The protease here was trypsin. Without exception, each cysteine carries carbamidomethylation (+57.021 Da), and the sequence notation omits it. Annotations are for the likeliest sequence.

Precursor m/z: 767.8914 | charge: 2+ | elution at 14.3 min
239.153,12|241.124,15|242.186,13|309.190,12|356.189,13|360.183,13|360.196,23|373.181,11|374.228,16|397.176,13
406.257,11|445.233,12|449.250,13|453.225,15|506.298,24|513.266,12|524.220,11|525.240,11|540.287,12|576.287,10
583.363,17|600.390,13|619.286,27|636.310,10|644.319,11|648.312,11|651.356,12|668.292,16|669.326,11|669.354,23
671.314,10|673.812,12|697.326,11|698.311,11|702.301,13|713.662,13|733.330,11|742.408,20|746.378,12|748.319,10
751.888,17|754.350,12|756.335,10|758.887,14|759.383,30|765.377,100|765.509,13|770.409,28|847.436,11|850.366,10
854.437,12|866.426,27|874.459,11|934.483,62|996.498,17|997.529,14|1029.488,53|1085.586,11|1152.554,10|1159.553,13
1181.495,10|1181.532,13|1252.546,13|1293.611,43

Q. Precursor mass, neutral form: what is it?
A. 1533.768 Da, the result of (m/z minus 1.00728) times 2.

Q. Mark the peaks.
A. {"y6": 765.377, "y7 +T": 866.426, "y8 +Y": 1029.488, "y10 +TY": 1293.611, "b2 +KL": 242.186, "b4 +TY": 506.298, "b5 +Y": 669.354, "b6 +T": 770.409, "b8 +PE": 996.498, "b9 +Y": 1159.553, "b10++ +Q": 644.319, "b5-H2O": 651.356, "a6": 742.408, "precursor-H2O++": 758.887, "precursor-NH3++": 759.383}

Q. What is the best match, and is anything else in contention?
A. {"KLTYYTPEYQTK": "99%"}

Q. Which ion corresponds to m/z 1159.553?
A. Ion b9 is the peak at m/z 1159.553: the first 9 residues (KLTYYTPEY), charge 1+.

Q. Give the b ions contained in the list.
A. b2, b4, b5, b6, b8, b9 and b10.